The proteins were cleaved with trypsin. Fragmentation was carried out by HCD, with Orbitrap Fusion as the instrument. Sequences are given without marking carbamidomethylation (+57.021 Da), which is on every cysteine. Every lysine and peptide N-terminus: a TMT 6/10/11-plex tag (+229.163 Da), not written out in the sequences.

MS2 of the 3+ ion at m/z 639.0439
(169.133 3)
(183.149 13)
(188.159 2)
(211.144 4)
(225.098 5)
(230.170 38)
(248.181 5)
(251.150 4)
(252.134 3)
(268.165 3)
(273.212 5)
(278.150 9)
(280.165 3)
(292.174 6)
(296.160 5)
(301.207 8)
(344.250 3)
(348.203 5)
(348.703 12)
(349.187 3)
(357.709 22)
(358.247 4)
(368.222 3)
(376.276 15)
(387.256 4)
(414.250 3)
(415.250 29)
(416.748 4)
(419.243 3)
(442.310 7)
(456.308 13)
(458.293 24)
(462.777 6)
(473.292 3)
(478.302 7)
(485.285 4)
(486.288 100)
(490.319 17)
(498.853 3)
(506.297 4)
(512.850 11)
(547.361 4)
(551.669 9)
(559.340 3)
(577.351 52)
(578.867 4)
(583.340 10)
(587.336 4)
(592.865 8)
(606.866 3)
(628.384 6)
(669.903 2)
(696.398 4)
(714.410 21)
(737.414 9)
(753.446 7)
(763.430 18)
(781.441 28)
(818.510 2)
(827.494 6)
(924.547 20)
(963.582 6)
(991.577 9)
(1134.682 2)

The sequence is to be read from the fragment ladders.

From precursor m/z 639.0439 and charge 3+, the neutral mass comes to 1914.110 Da.

Series: y; read from: C-terminus; start: water plus a proton (19.018):
y1 376.276: +357.258 = K(+229.16)
y2 490.319: +114.043 = N
y3 577.351: +87.032 = S
y4 714.410: +137.059 = H
y5 827.494: +113.084 = L/I
y6 924.547: +97.053 = P
y8 1134.682: +210.135 = a mass that would fit L/I + P
Going from the last y ion to the whole peptide (MH+): 780.44 = a gap, left open

b series, read from the N-terminus, beginning at a proton (1.007):
b1 301.207: +300.200 = A with the terminal +229.16
b2 415.250: +114.043 = N
b3 486.288: +71.038 = A
b4 583.340: +97.052 = P
b6 781.441: +198.101 = a mass that would fit P + T
b8 991.577: +210.136 = a mass that would fit L/I + P

These singly charged ions give only part of the sequence: ANAP{198.101}{210.136}PLHSNK. Any L could be I.

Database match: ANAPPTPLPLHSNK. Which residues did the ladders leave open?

PT accounts for the 198.101 gap (calc. 198.100).
PL accounts for the 210.136 gap (calc. 210.137).
The peptide's calculated mass is 1914.109 Da.

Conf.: 0.99
Peak identities:
ion	m/z
internal-PL-CO	183.149
internal-PL	211.144
internal-HS	225.098
whole tag	230.170
internal-LH	251.150
a1	273.212
internal-PPT-H2O	278.150
internal-PPT	296.160
b1	301.207
internal-PLH	348.203
y4-H2O++	348.703
y4++	357.709
y1	376.276
a2	387.256
y5++	414.250
b2	415.250
a3	458.293
y6++	462.777
y2-NH3	473.292
b3	486.288
y2	490.319
internal-PPTPL	506.297
y3-H2O	559.340
y3	577.351
b4	583.340
y4-H2O	696.398
y4	714.410
a6	753.446
b6-H2O	763.430
b6	781.441
y5	827.494
y6	924.547
a8	963.582
b8	991.577
y8	1134.682